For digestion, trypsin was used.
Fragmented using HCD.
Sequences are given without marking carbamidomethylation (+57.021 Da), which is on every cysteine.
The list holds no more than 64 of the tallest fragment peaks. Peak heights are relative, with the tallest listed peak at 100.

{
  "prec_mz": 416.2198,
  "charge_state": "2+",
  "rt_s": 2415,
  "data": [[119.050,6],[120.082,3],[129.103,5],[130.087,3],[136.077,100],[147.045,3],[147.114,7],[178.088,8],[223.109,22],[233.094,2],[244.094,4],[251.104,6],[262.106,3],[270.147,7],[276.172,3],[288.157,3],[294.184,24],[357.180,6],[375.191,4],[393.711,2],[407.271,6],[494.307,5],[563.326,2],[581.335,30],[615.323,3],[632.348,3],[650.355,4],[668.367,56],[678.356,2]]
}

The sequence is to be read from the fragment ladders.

The precursor has m/z 416.2198 and charge 2+, which gives a neutral mass of 830.425 Da.

y ions read from the C-terminal end; the starting point is water plus a proton (19.018):
y1 147.114: +128.096 = K
y2 294.184: +147.070 = F
y3 407.271: +113.087 = L/I
y4 494.307: +87.036 = S
y5 581.335: +87.028 = S
y6 668.367: +87.032 = S
Last y ion to whole peptide (MH+): 163.07 = Y

Answer: the peptide is YSSSLFK, with calculated mass 830.417 Da. The ladders do not distinguish L from I.

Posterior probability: 0.99
Annotated peaks: y1 (147.114); y2 (294.184); y3 (407.271); y4 (494.307); y5 (581.335); y6 (668.367); b2 (251.104); y1-H2O (129.103); y1-NH3 (130.087); y2-H2O (276.172); y5-H2O (563.326); y6-H2O (650.355); b2-H2O (233.094); a2 (223.109); internal SSS-H2O (244.094); internal SSS (262.106); internal SSL-H2O (270.147); internal SSL (288.157); internal SSSL (375.191); imm. F (120.082); imm. Y (136.077)